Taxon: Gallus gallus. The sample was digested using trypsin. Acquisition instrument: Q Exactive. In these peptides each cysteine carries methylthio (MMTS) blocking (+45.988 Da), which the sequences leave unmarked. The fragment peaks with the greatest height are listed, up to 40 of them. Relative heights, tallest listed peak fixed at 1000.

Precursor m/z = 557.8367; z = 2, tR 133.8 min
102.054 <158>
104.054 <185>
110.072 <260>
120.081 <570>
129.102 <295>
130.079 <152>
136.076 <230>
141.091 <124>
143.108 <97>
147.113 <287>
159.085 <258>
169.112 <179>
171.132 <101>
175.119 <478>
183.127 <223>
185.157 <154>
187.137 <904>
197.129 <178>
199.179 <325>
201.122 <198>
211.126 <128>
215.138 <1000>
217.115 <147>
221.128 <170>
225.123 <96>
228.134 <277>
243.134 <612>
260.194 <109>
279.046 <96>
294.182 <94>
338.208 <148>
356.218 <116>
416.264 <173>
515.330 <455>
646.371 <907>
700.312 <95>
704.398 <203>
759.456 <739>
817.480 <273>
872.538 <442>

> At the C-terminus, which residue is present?
Arginine (R).

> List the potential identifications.
1. ELLLMVLQR	99%

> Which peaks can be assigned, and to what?
102.05 a1
104.05 immonium M
175.12 y1
215.14 a2
225.12 b2-H2O
243.13 b2
338.21 b3-H2O
356.22 b3
416.26 y3
515.33 y4
646.37 y5
759.46 y6
872.54 y7

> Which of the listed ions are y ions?
y1, y3, y4, y5, y6 and y7.